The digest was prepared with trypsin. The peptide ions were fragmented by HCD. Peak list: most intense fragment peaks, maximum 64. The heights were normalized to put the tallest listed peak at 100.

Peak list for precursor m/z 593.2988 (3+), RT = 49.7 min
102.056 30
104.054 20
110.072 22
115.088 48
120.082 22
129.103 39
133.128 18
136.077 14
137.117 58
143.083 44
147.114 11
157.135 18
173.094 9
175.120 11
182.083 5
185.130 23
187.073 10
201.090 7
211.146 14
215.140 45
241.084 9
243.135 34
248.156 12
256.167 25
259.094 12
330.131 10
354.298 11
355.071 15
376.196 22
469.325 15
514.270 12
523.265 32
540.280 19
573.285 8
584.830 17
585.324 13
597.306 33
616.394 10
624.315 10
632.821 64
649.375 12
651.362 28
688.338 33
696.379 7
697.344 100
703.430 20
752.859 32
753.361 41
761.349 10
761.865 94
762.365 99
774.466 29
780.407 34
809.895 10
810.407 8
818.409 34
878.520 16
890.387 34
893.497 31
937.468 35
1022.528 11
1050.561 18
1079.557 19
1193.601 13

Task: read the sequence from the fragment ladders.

The precursor ion at m/z 593.2988 carries charge 3+, so its neutral mass is 1776.875 Da.

y ions read from the C-terminal end; the starting point is water plus a proton (19.018):
y1 175.120: +156.102 = R
y3 376.196: +201.076 = possibly N + S
y4 523.265: +147.069 = F
y5 651.362: +128.097 = K
y6 780.407: +129.045 = E
y7 893.497: +113.090 = L/I
y8 1022.528: +129.031 = E
y9 1079.557: +57.029 = G
y10 1193.601: +114.044 = N
From the last y ion to the intact peptide (MH+): 584.28 = a gap of unknown composition

In the b series, reading runs from the N-terminus and begins at a proton (1.007):
b2 143.083: +142.076 = possibly A + A
b3 256.167: +113.084 = L/I

Given the precursor mass, the b ion at 256.167 and the y ion at 1193.601 break bonds that are 329.12 apart: a gap of unknown composition

Result: [gap 142.076]L[gap 329.12]NGELEKF[gap 201.076]R, incomplete where a mass is shown. L = Leu or Ile.

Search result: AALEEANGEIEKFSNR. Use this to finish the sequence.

142.076 = AA (calculated 142.074)
329.12 = EEA (calculated 329.122)
201.076 = SN (calculated 201.075)
Peptide mass: 1776.864 Da (calculated).

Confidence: very strong, 99%
Peak labels:
102.056  Imm-E
115.088  a2
120.082  Imm-F
143.083  b2
157.135  AL-CO internal
173.094  EA-CO internal
175.120  y1
185.130  AL internal
187.073  GE internal
201.090  EA internal
215.140  LE-CO internal
241.084  EE-H2O internal
243.135  LE internal
256.167  b3
259.094  EE internal
330.131  EEA internal
376.196  y3
523.265  y4
540.280  y9^2
597.306  y10^2
624.315  y11-NH3^2
632.821  y11^2
651.362  y5
688.338  y12-H2O^2
697.344  y12^2
752.859  y13-H2O^2
753.361  y13-H2O^2 13C
761.865  y13^2
762.365  y13^2 13C
780.407  y6
809.895  y14-NH3^2
818.409  y14^2
893.497  y7
1022.528  y8
1079.557  y9
1193.601  y10